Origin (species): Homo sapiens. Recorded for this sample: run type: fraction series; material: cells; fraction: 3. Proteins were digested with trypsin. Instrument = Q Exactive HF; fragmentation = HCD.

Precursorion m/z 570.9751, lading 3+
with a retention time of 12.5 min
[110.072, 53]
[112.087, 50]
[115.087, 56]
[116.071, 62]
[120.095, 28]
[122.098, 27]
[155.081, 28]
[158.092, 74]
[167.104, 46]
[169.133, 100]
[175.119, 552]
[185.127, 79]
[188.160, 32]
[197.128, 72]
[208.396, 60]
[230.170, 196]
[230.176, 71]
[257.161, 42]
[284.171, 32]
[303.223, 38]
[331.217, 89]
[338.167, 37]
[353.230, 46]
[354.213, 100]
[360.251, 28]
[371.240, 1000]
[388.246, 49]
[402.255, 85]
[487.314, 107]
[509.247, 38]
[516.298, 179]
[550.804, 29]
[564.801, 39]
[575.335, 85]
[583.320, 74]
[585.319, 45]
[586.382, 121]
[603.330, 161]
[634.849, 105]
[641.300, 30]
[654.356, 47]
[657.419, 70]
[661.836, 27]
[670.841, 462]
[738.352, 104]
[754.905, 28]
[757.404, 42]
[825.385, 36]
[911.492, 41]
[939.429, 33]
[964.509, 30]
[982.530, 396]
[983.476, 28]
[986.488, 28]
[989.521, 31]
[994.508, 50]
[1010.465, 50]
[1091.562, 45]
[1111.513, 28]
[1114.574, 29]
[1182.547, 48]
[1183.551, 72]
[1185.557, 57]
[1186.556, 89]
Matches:
- [TMT6plex]-TANSPGSGARPDPVR - 0.99
Modifications: a TMT 6/10/11-plex tag on the N-terminus
Calculated monoisotopic mass: 1709.9012 Da
Bond coverage: 8 of 14
Protein: Probable ATP-dependent RNA helicase DDX10 (DDX10, Q13206)
Position in protein: 4-18
Residues whose order the peaks leave open: P5-G6, S7-R10, P11-D12, P13-V14
Matched peaks:
[110.072, 53] "none"
[112.087, 50] "imm. R-NH3"
[115.087, 56] "none"
[116.071, 62] "none"
[120.095, 28] "none"
[122.098, 27] "none"
[155.081, 28] "int PG"
[158.092, 74] "y1-NH3"
[167.104, 46] "none"
[169.133, 100] "int PV-CO"
[175.119, 552] "y1"
[185.127, 79] "none"
[188.160, 32] "none"
[197.128, 72] "int PV"
[208.396, 60] "none"
[230.170, 196] "intact tag"
[230.176, 71] "none"
[257.161, 42] "y2-NH3"
[284.171, 32] "none"
[303.223, 38] "a1"
[331.217, 89] "b1"
[338.167, 37] "none"
[353.230, 46] "y3-H2O"
[354.213, 100] "y3-NH3"
[360.251, 28] "none"
[371.240, 1000] "y3"
[388.246, 49] "none"
[402.255, 85] "b2"
[487.314, 107] "none"
[509.247, 38] "none"
[516.298, 179] "b3"
[550.804, 29] "none"
[564.801, 39] "b10^2"
[575.335, 85] "a4"
[583.320, 74] "y5"
[585.319, 45] "b4-H2O"
[586.382, 121] "none"
[603.330, 161] "b4"
[634.849, 105] "none"
[641.300, 30] "none"
[654.356, 47] "none"
[657.419, 70] "none"
[661.836, 27] "b12-H2O^2"
[670.841, 462] "b12^2"
[738.352, 104] "none"
[754.905, 28] "none"
[757.404, 42] "b6"
[825.385, 36] "none"
[911.492, 41] "none"
[939.429, 33] "none"
[964.509, 30] "none"
[982.530, 396] "none"
[983.476, 28] "none"
[986.488, 28] "none"
[989.521, 31] "none"
[994.508, 50] "y10-NH3"
[1010.465, 50] "none"
[1091.562, 45] "y11-NH3"
[1111.513, 28] "none"
[1114.574, 29] "none"
[1182.547, 48] "none"
[1183.551, 72] "none"
[1185.557, 57] "none"
[1186.556, 89] "none"